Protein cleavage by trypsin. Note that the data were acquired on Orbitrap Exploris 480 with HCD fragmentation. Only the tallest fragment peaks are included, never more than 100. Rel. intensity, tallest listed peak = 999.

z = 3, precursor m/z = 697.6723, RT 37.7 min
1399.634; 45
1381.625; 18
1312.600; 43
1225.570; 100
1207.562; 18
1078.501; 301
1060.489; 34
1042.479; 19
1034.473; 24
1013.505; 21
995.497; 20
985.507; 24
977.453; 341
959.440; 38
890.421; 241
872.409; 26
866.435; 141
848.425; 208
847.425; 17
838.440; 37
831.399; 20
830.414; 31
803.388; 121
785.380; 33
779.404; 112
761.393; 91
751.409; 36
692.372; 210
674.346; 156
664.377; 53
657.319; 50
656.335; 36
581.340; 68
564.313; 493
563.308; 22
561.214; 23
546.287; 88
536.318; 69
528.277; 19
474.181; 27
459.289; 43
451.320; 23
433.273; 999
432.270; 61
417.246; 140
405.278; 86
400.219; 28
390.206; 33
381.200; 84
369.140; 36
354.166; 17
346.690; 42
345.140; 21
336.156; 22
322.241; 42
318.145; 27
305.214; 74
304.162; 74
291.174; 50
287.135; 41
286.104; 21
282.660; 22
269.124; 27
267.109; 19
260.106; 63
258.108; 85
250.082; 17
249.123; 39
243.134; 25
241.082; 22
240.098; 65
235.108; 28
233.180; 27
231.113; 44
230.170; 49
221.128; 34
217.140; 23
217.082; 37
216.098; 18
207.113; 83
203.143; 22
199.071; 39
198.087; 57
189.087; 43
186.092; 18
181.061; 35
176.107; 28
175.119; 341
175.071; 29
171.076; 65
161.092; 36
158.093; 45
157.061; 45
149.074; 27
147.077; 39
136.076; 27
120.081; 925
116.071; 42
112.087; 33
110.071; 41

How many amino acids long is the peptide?
15 residues.

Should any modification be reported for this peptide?
Yes, as follows: a TMTpro tag on the N-terminus.

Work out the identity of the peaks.
433.273 = b1; 120.081 = immonium F; 564.313 = b2; 175.119 = y1; 977.453 = y8; 1078.501 = y9; 890.421 = y7; 692.372 = b3; 848.425 = b5-H2O; 674.346 = y5; 866.435 = b5; 417.246 = y3; 803.388 = y6; 779.404 = b4; 1225.570 = y10; 761.393 = b4-H2O; 546.287 = y4; 405.278 = a1; 258.108 = EQ internal; 207.113 = SF-CO internal; 304.162 = y2; 305.214 = cleaved tag; 536.318 = a2; 171.076 = TS-H2O internal; 240.098 = EQ-H2O internal; 260.106 = MQ internal; 198.087 = QS-H2O internal; 664.377 = a3; 657.319 = y5-NH3; 1399.634 = y12; 158.093 = y1-NH3; 157.061 = SS-H2O internal; 231.113 = FT-H2O internal; 189.087 = TS internal; 1312.600 = y11; 287.135 = y2-NH3; 199.071 = SE-H2O internal; 147.077 = SS-CO internal; 249.123 = FT internal; 959.440 = y8-H2O; 217.082 = SE internal; 838.440 = a5; 161.092 = TS-CO internal; 751.409 = a4; 656.335 = y5-H2O; 1060.489 = y9-H2O; 221.128 = FT-CO internal; 112.087 = immonium R-NH3; 785.380 = y6-H2O; 175.071 = SS internal; 400.219 = y3-NH3; 235.108 = SF internal; 318.145 = SFT-H2O internal; 474.181 = SEQE internal; 872.409 = y7-H2O; 243.134 = EL internal; 985.507 = a6; 336.156 = SFT internal; 345.140 = SEQ internal; 1013.505 = b6; 995.497 = b6-H2O; 528.277 = y4-H2O; 216.098 = QS internal; 1381.625 = y12-H2O; 1207.562 = y10-H2O

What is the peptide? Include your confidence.
[+304.2071]-QMQSSFTSSEQELER
Confidence: confident

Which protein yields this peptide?
Kinectin (KTN1, Q86UP2), residues 1177 to 1191.

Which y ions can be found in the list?
y1, y2, y3, y4, y5, y6, y7, y8, y9, y10, y11 and y12.

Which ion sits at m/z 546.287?
mz=546.287; ion=y4; description=the last 4 residues (ELER), charge 1+